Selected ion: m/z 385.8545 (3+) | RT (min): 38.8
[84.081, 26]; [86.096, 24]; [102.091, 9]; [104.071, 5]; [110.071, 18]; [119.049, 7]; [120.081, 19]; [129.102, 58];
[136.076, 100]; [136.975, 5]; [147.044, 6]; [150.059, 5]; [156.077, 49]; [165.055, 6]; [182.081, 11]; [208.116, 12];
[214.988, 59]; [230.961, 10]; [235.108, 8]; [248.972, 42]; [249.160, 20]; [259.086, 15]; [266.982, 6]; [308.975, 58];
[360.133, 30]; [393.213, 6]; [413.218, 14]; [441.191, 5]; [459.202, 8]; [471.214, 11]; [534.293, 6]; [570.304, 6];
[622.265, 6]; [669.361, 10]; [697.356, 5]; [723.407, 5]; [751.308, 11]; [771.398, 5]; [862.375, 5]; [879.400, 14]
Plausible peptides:
  YIKEYVTCH: 0.99
Elemental formula: C53H78N12O15S
Monoisotopic mass: 1154.5430 Da
From protein: Eukaryotic translation initiation factor 2 subunit 2 (EIF2S2, P20042)
Protein's organism: Homo sapiens
Neutral mass: 1154.542 Da
Stretches of unproven order: Y1-I2
Matched peaks: 136.076 -> immonium Y, 156.077 -> y1, 360.133 -> y3, 84.081 -> immonium K-NH3, 86.096 -> immonium L/I, 249.160 -> a2, 110.071 -> immonium H, 259.086 -> y2, 879.400 -> y7, 751.308 -> y6, 669.361 -> a5, 459.202 -> y4, 622.265 -> y5, 534.293 -> b4, 697.356 -> b5, 862.375 -> y7-NH3, 441.191 -> y4-H2O

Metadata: Species listed for the study: Homo sapiens and Human immunodeficiency virus 1. Sample details: strain: CD4.221-C*12:02; material: B lymphoblastoid cells; treatment: HIV-1 NL4-3 PolV472A infection; genotype: virus Pol V472A mutant; time: 3 days post infection; extract: HLA class I peptides (W6/32 immunoprecipitation); fraction: even fraction pool. Protease: none. The measurements were made on Q Exactive HF.